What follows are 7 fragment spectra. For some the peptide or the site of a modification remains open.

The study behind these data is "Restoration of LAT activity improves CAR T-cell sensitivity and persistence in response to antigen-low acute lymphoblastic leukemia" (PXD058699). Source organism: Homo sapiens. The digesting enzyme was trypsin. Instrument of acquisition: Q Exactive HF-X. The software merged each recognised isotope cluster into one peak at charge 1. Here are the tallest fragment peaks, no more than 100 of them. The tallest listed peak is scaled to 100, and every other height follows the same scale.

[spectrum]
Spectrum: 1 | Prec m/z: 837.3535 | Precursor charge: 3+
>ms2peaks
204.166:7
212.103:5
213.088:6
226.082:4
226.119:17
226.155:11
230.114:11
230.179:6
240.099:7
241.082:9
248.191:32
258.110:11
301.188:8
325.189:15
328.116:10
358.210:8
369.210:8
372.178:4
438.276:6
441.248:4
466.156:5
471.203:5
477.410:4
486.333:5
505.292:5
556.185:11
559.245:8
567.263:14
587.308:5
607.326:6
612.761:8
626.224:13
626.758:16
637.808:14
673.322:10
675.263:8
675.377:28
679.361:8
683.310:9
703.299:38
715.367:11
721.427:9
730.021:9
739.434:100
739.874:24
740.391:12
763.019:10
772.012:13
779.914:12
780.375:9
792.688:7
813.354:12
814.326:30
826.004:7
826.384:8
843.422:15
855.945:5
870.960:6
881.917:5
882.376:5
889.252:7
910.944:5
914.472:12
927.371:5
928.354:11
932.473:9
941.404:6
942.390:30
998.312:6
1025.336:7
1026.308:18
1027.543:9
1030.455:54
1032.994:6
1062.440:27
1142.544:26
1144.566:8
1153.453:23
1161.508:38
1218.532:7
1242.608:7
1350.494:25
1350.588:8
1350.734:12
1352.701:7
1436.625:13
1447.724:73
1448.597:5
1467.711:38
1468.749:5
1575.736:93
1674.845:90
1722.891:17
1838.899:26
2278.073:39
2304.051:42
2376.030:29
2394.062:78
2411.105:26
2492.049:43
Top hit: QESC(+57.02)S(+79.97)PHHPQVLAQQGSGSS(+79.97)PK(+4.03)
ID confidence: 60%
Could also be: QES(+79.97)C(+57.02)SPHHPQVLAQQGSGSS(+79.97)PK(+4.03) 15%; QESC(+57.02)S(+79.97)PHHPQVLAQQGSGS(+79.97)SPK(+4.03) 10%; none of these 15%
These differ only in where the modification sits.
From protein: Zinc finger protein 687 (ZNF687, Q8N1G0)
Residues: 223-244
Species: Homo sapiens
Annotation, taking the likeliest candidate: 230.114 = a(2), 230.179 = y(2)-H2O, 240.099 = b(2)-H2O, 241.082 = b(2)-NH3, 248.191 = y(2), 258.110 = b(2), 325.189 = int PQV, 328.116 = b(3)-NH3, 372.178 = int PHH, 438.276 = int PQVL, 441.248 = int LAQQ, 471.203 = y(9)-H2O++, 559.245 = y(5), 626.224 = b(10)-NH3++, 675.263 = b(11)-H2O++, 703.299 = y(7), 813.354 = y(8)-H2O, 814.326 = y(8)-NH3, 870.960 = y(17)-H3PO4++, 889.252 = b(7)-NH3, 910.944 = y(17)-H2O++, 932.473 = y(10)-H3PO4, 941.404 = y(9)-H2O, 942.390 = y(9)-NH3, 1025.336 = b(8)-H2O, 1030.455 = y(10), 1242.608 = y(12), 1350.494 = b(11)-NH3, 1467.711 = y(14), 1838.899 = y(17)

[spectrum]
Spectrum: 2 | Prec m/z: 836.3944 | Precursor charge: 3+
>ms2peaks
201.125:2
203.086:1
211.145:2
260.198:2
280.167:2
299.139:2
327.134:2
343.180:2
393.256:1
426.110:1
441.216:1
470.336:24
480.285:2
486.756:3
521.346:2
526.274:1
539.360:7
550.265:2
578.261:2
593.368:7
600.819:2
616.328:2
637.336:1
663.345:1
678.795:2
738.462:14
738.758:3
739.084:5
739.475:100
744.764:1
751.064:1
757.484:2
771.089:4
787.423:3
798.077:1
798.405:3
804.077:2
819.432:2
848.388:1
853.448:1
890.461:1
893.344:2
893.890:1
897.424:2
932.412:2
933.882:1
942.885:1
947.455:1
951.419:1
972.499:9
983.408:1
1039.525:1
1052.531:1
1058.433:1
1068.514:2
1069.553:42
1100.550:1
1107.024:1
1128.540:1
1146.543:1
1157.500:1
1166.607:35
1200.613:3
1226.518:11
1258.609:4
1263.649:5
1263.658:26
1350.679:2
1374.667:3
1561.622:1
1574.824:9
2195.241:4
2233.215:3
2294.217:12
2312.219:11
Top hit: IPM(+15.99)T(+79.97)PTSSFVSPPPPTASPHSNR(+6.02)
ID confidence: 65%
Could also be: IPM(+15.99)TPTS(+79.97)SFVSPPPPTASPHSNR(+6.02) 10%; IPM(+15.99)TPT(+79.97)SSFVSPPPPTASPHSNR(+6.02) 10%; IPM(+15.99)TPTSS(+79.97)FVSPPPPTASPHSNR(+6.02) 5%
These differ only in where the modification sits.
From protein: Interferon regulatory factor 2-binding protein 2 (IRF2BP2, Q7Z5L9)
Residues: 389-411
Species: Homo sapiens
Annotation, taking the likeliest candidate: 211.145 = b(2), 343.180 = y(6)-H2O++, 426.110 = int PM(+15.99)T(+79.97), 441.216 = b(4)-H3PO4, 486.756 = y(9)++, 526.274 = y(10)-H2O++, 616.328 = y(5), 893.344 = b(8)-H2O, 972.499 = y(9), 1052.531 = y(10)-NH3, 1058.433 = b(9), 1069.553 = y(10), 1146.543 = b(11)-H3PO4, 1157.500 = b(10), 1166.607 = y(11), 1226.518 = b(11)-H2O, 1263.649 = y(12), 1350.679 = y(13)

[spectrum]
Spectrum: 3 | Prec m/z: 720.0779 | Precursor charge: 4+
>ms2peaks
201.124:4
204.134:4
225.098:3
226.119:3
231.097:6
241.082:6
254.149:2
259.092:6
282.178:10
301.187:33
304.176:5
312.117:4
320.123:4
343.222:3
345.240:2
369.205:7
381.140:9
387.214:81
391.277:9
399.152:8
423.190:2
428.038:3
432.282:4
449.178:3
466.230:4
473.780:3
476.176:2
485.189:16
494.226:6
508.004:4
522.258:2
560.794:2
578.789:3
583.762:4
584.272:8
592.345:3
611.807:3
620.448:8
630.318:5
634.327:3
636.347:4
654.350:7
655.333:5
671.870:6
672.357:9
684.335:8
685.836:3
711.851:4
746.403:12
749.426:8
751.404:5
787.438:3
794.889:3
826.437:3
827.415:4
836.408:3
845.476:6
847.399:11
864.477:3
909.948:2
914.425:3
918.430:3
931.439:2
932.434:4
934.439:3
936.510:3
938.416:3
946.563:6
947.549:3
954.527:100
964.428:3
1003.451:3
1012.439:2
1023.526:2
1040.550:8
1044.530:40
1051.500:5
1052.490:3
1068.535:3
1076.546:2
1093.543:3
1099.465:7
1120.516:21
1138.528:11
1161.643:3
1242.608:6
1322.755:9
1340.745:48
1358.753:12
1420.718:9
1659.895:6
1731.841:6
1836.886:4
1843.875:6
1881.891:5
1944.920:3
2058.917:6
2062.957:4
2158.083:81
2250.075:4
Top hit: EEASLLSHS(+79.97)PGTSNQSQPC(+57.02)S(+79.97)PK(+4.03)PIR(+6.02)
ID confidence: 35%
Could also be: EEAS(+79.97)LLSHSPGTSNQSQPC(+57.02)S(+79.97)PK(+4.03)PIR(+6.02) 25%; EEASLLS(+79.97)HSPGTSNQSQPC(+57.02)S(+79.97)PK(+4.03)PIR(+6.02) 20%; EEASLLSHSPGT(+79.97)SNQSQPC(+57.02)S(+79.97)PK(+4.03)PIR(+6.02) 5%; none of these 15%
These differ only in where the modification sits.
From protein: mRNA (2'-O-methyladenosine-N(6)-)-methyltransferase (PCIF1, Q9H4Z3)
Residues: 11-35
Species: Homo sapiens
Annotation, taking the likeliest candidate: 231.097 = a(2), 241.082 = b(2)-H2O, 259.092 = b(2), 312.117 = b(3)-H2O, 345.240 = y(6)-H3PO4++, 391.277 = y(3), 399.152 = b(4)-H2O, 473.780 = y(8)-H3PO4++, 620.448 = y(5), 630.318 = y(10)++, 685.836 = y(11)-NH3++, 787.438 = y(6), 794.889 = y(13)++, 836.408 = y(14)-H2O++, 946.563 = y(8)-H3PO4, 1044.530 = y(8), 1161.643 = y(10)-H3PO4, 1242.608 = y(10)-NH3, 1843.875 = y(16), 2250.075 = y(20)-H3PO4

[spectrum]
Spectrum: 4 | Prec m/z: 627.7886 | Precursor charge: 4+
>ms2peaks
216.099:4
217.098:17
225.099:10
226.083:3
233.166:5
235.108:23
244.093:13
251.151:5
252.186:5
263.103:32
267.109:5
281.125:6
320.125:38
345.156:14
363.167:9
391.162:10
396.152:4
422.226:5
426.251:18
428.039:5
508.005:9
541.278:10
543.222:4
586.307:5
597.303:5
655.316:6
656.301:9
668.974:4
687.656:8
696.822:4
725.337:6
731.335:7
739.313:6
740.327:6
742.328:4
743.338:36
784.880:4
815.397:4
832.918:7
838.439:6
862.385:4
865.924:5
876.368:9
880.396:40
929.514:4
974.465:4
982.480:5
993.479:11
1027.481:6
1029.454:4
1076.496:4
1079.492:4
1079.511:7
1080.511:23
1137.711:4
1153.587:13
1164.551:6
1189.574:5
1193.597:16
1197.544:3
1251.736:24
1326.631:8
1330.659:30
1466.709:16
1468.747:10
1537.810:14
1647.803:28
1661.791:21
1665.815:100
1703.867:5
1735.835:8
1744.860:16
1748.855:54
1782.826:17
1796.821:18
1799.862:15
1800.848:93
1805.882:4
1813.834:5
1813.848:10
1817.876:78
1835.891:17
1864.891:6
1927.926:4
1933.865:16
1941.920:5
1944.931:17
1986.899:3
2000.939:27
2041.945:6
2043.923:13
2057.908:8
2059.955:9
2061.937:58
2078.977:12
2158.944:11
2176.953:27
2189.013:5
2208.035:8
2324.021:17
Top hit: AIFDGAST(+79.97)PTHHLSLHSDDSSTK(+4.03)
ID confidence: 70%
Could also be: AIFDGAS(+79.97)TPTHHLSLHSDDSSTK(+4.03) 25%
These differ only in where the modification sits.
From protein: Cerebral cavernous malformations 2 protein (CCM2, Q9BSQ5)
Residues: 232-254
Species: Homo sapiens
Annotation, taking the likeliest candidate: 216.099 = int GAS, 225.099 = int HS, 235.108 = int FD-CO, 244.093 = int DGA, 251.151 = int HL, 252.186 = y(2), 263.103 = int FD, 320.125 = int FDG, 363.167 = y(7)-H2O++, 391.162 = int FDGA, 426.251 = y(4), 541.278 = y(5), 586.307 = int PTHHL, 597.303 = y(11)++, 656.301 = y(6), 668.974 = y(18)+++, 743.338 = y(7), 784.880 = y(14)++, 862.385 = y(8)-H2O, 880.396 = y(8), 982.480 = y(19)-H3PO4++, 993.479 = y(9), 1080.511 = y(10), 1193.597 = y(11), 1330.659 = y(12), 1647.803 = y(15)-H2O, 1665.815 = y(15), 1748.855 = y(16)-H3PO4, 1835.891 = y(17)-H3PO4, 1933.865 = y(17), 1986.899 = y(18)-H2O, 2043.923 = y(19)-H2O, 2061.937 = y(19), 2078.977 = y(20)-H3PO4, 2176.953 = y(20), 2324.021 = y(21)

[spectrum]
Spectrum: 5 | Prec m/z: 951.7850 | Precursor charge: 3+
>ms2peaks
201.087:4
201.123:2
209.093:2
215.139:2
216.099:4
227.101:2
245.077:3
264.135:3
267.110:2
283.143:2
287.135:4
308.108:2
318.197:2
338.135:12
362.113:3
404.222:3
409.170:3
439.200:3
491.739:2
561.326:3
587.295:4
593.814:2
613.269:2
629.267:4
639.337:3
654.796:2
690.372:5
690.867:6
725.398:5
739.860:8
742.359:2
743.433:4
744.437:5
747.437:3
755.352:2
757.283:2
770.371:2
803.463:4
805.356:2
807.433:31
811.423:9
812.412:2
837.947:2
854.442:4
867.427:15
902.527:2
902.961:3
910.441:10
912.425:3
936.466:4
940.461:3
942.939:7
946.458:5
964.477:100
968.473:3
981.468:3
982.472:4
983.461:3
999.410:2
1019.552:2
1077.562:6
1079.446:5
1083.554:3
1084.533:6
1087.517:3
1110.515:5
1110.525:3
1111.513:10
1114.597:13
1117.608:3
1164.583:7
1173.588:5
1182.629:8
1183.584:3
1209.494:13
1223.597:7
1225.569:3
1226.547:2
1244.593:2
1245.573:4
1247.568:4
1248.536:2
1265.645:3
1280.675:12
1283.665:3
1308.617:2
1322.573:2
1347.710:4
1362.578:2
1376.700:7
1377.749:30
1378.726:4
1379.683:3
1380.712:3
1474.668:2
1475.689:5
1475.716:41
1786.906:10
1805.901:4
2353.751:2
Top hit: LSYPPHSVS(+79.97)PTDINTSLPPMSSFHR(+6.02)
ID confidence: 60%
Could also be: LSYPPHS(+79.97)VSPTDINTSLPPMSSFHR(+6.02) 20%; LSYPPHSVSPT(+79.97)DINTSLPPMSSFHR(+6.02) 15%
These differ only in where the modification sits.
From protein: Transcription factor 12 (TCF12, Q99081)
Residues: 275-299
Species: Homo sapiens
Annotation, taking the likeliest candidate: 201.123 = b(2), 318.197 = y(2), 639.337 = y(5), 770.371 = y(6), 867.427 = y(7), 946.458 = y(8)-H2O, 964.477 = y(8), 1077.562 = y(9), 1164.583 = y(10), 1245.573 = y(22)++, 1265.645 = y(11), 1376.700 = b(13)-H3PO4, 1379.683 = y(12), 1474.668 = b(13), 1475.716 = y(13)-NH3, 1805.901 = y(16)

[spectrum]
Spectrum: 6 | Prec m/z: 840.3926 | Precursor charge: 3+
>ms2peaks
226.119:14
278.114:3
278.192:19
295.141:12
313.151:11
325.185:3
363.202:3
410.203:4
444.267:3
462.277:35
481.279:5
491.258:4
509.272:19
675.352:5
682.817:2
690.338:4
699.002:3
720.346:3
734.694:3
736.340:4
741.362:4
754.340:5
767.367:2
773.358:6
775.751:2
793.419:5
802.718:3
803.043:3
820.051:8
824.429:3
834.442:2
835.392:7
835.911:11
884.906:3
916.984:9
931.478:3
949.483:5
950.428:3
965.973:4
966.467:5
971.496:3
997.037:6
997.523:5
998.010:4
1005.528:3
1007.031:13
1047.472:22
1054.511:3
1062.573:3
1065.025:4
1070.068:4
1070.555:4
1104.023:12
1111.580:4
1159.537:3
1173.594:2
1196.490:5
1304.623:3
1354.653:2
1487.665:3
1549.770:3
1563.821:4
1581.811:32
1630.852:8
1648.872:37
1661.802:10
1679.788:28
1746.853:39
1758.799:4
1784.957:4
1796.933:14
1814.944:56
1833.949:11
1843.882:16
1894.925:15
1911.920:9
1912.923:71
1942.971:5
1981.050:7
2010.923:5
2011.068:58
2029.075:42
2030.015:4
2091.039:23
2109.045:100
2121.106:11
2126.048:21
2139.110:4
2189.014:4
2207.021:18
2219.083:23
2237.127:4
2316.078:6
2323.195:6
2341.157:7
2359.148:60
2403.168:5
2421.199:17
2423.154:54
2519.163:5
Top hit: SPQPVPS(+79.97)PR(+6.02)PQSQPPHSS(+79.97)PSPR(+6.02)
ID confidence: 60%
Could also be: SPQPVPS(+79.97)PR(+6.02)PQSQPPHS(+79.97)SPSPR(+6.02) 30%; none of these 10%
These differ only in where the modification sits.
From protein: Histone acetyltransferase p300 (EP300, Q09472)
Residues: 2309-2330
Species: Homo sapiens
Annotation, taking the likeliest candidate: 278.192 = y(2), 295.141 = b(3)-H2O, 313.151 = b(3), 325.185 = int QPV, 410.203 = b(4), 444.267 = y(4)-H2O, 462.277 = y(4), 481.279 = a(5), 491.258 = b(5)-H2O, 509.272 = b(5), 675.352 = b(7)-H3PO4, 950.428 = y(8), 1047.472 = y(9), 1104.023 = y(19)++, 1159.537 = y(20)-NH3++, 1487.665 = y(13), 1648.872 = y(15)-H3PO4, 1746.853 = y(15), 1912.923 = y(17)-H3PO4, 2109.045 = y(19)-H3PO4, 2189.014 = y(19)-H2O, 2207.021 = y(19), 2519.163 = precursor

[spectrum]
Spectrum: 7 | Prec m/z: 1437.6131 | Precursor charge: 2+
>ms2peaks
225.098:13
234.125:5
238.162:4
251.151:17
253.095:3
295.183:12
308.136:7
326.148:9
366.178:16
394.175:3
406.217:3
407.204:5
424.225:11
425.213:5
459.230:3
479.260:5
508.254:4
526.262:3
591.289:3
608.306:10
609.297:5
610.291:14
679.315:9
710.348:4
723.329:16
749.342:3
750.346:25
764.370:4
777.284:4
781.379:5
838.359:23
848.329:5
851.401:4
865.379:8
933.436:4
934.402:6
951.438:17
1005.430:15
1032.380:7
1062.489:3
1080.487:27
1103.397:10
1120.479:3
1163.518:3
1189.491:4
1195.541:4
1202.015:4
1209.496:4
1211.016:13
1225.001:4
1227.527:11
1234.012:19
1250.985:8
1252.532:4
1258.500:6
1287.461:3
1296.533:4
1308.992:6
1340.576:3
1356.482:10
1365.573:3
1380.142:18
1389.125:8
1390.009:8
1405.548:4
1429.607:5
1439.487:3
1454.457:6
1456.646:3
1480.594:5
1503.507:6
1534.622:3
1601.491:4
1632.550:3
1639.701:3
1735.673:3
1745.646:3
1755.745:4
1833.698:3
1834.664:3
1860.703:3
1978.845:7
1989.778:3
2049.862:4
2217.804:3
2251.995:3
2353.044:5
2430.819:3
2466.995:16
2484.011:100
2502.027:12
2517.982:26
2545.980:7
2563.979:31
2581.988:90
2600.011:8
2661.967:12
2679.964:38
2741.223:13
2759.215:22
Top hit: SHTVTTTASSFAENFS(+79.97)TSSSSFAYDR(+6.02)
ID confidence: 25%
Could also be: SHTVTTTASSFAENFSTS(+79.97)SSSFAYDR(+6.02) 20%; SHTVTTTASSFAENFSTSS(+79.97)SSFAYDR(+6.02) 20%; SHTVTTTASSFAENFST(+79.97)SSSSFAYDR(+6.02) 20%
These differ only in where the modification sits.
From protein: CKLF-like MARVEL transmembrane domain-containing protein 8 (CMTM8, Q8IZV2)
Residues: 9-34
Species: Homo sapiens
Annotation, taking the likeliest candidate: 225.098 = b(2), 308.136 = b(3)-H2O, 326.148 = b(3), 407.204 = b(4)-H2O, 425.213 = b(4), 459.230 = y(3), 508.254 = b(5)-H2O, 526.262 = b(5), 609.297 = b(6)-H2O, 710.348 = b(7)-H2O, 764.370 = y(6), 781.379 = b(8)-H2O, 851.401 = y(7), 1195.541 = y(11)-H3PO4, 1456.646 = y(13)-H3PO4